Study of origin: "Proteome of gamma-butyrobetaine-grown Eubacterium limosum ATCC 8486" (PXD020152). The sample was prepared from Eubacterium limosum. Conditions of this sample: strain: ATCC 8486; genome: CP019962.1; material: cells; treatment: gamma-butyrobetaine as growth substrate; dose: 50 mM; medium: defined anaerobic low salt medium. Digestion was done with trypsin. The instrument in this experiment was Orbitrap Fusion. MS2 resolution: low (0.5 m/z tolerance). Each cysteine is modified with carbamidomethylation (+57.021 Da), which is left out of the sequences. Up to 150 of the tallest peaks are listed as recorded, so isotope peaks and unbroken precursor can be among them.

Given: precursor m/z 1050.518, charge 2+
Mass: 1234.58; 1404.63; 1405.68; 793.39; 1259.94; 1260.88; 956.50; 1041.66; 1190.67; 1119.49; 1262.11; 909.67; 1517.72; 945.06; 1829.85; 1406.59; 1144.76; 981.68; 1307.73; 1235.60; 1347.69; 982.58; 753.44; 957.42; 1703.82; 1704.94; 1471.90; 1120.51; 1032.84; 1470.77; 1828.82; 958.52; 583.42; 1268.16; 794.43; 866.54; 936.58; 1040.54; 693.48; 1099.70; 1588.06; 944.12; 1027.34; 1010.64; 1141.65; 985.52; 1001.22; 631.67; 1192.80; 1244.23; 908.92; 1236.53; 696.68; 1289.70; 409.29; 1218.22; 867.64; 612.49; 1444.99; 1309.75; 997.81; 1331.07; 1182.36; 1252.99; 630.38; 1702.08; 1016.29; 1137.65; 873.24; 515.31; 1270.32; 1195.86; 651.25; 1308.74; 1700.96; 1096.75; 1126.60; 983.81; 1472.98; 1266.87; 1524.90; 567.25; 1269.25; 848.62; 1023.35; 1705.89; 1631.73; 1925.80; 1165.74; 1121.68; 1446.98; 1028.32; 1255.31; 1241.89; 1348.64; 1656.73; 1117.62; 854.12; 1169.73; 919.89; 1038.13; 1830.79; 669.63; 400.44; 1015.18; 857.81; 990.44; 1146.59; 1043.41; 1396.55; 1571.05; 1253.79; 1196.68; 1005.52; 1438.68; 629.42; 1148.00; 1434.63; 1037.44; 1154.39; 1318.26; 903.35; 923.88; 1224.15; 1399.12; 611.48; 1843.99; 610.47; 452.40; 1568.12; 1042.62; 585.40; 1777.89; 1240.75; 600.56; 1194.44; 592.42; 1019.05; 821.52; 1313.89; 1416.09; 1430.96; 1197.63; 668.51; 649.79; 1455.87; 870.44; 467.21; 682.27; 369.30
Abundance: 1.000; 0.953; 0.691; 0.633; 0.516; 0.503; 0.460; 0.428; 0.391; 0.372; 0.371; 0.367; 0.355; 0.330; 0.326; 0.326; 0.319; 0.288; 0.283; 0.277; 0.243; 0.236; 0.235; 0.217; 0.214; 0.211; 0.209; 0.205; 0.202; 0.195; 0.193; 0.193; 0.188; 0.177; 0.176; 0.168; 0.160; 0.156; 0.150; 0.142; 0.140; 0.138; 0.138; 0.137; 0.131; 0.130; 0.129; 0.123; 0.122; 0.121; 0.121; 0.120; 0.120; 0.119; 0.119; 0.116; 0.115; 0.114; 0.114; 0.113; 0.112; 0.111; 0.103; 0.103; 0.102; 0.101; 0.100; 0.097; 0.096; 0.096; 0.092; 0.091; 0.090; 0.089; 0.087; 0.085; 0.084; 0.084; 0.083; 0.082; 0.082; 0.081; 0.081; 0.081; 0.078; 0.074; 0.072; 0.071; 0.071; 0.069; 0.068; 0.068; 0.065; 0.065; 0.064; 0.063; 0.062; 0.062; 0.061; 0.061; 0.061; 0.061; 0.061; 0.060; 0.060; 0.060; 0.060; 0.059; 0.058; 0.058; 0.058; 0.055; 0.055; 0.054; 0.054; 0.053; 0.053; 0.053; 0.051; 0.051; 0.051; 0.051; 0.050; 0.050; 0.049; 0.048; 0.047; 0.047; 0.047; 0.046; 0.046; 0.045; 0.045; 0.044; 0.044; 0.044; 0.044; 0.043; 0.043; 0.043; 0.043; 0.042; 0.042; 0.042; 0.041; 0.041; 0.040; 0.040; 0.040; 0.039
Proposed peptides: {"VLAIGEIGLDYYYDDGAPR": "confident"}
Mods: none
Calculated mass: 2099.0211 Da
Matched intensity: 46%
Fragment matches:
  515.31 y(5)
  630.38 y(6) +D
  793.39 y(7) +Y
  956.50 y(8) +Y
  1119.49 y(9) +Y
  1234.58 y(10) +D
  1347.69 y(11) +L
  1404.63 y(12) +G
  1517.72 y(13) +I
  1703.82 y(15) +GE
  908.92 y(16)^2+ +I
  1001.22 y(18)^2+ +LA
  583.42 b(6)
  753.44 b(8) +IG
  866.54 b(9) +L
  981.68 b(10) +D
  1144.76 b(11) +Y
  1307.73 b(12) +Y
  1470.77 b(13) +Y
  1700.96 b(15) +DD
  1828.82 b(17) +GA
  848.62 b(9)-18
  1126.60 b(11)-18
  1289.70 b(12)-18
  369.30 a(4)
  668.51 a(7)
  1041.66 prec-18^2+
  794.43 y(7) 13C
  867.64 b(9) 13C
  957.42 y(8) 13C
  1120.51 y(9) 13C
  1235.60 y(10) 13C
  1308.74 b(12) 13C
  1348.64 y(11) 13C
  1405.68 y(12) 13C
  1471.90 b(13) 13C
  1702.08 b(15) 13C
  1704.94 y(15) 13C